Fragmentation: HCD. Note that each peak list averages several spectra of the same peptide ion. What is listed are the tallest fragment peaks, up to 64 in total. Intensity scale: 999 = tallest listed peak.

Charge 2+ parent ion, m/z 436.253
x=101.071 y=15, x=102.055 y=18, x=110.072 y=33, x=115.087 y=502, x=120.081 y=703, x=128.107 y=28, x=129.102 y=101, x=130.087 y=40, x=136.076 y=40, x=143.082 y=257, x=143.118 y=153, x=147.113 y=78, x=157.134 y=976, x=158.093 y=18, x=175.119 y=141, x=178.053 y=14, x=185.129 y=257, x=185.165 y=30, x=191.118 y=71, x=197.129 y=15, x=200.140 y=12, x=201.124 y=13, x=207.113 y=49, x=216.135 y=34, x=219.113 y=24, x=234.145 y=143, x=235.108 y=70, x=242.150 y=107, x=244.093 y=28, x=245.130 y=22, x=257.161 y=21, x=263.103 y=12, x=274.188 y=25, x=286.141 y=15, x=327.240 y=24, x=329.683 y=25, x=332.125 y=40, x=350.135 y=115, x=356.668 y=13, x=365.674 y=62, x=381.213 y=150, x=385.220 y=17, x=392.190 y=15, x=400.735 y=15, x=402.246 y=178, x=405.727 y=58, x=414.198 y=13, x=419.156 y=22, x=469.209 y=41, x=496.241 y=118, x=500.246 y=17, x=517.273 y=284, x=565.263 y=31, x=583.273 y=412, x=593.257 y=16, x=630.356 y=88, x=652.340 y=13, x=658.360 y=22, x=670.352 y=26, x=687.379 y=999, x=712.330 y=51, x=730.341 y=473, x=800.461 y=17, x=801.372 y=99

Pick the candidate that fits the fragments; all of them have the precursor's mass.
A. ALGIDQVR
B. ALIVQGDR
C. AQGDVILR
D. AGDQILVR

Candidate A.

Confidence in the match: confident, 99%
Labelled peaks:
101.07: imm. Q
157.13: a2
158.09: y1-NH3
175.12: y1
185.13: b2
242.15: b3
244.09: int DQ
257.16: y2-NH3
274.19: y2
286.14: int GID
385.22: y3-NH3
400.74: y7++
402.25: y3
414.20: int GIDQ
500.25: y4-NH3
517.27: y4
630.36: y5
670.35: y6-NH3
687.38: y6
800.46: y7